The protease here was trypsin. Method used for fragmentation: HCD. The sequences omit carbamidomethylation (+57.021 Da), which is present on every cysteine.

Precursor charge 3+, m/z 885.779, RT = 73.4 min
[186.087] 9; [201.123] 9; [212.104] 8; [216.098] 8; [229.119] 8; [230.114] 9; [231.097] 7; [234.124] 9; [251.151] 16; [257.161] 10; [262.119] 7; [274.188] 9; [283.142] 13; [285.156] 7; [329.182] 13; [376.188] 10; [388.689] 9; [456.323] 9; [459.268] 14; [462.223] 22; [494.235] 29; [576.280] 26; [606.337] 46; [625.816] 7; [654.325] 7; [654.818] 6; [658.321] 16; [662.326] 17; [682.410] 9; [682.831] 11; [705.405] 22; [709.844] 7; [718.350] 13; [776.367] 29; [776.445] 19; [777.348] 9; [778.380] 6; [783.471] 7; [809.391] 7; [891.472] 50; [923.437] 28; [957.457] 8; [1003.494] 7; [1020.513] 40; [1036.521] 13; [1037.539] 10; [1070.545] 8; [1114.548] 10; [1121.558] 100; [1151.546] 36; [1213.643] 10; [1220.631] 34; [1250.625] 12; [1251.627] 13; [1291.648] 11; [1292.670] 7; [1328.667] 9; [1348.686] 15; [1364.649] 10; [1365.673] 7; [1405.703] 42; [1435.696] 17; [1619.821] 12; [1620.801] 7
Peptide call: LHGGEPANFLDVGGAVTEDAVFNAVR (confidence 0.99)
Calculated mass: 2654.3089 Da
Share of listed intensity explained: 85%
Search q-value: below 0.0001
Order not fixed by the main ion series: L1-H2, G3-E5, P6-A7, N23-A24, V25-R26
What each peak is:
y10 1121.56
y8 891.47
y5 606.34
y14 1405.70
y9 1020.51
b11 1151.55
y11 1220.63
b5 494.24
b8 776.37
b9 923.44
b11^2 576.28
b9^2 462.22
y6 705.41
y7 776.45
b7 662.33
b15 1435.70
internal PANFLD 658.32
b2 251.15
y13 1348.69
y4 459.27
b15^2 718.35
b10 1036.52
internal PAN 283.14
internal GAVT 329.18
b12 iso1 1251.63
y16 1619.82
b12 1250.63
b14^2 682.83
y12 1291.65
b14 1364.65
internal FLD 376.19
y2-NH3 257.16
internal NF-CO 234.12
internal AN 186.09
y2 274.19
internal VT 201.12
b8^2 388.69
internal LD 229.12
b12^2 625.82
b15-NH3^2 709.84
internal NAV 285.16
b13^2 654.33
y9-NH3 1003.49
internal TE 231.10
internal NF 262.12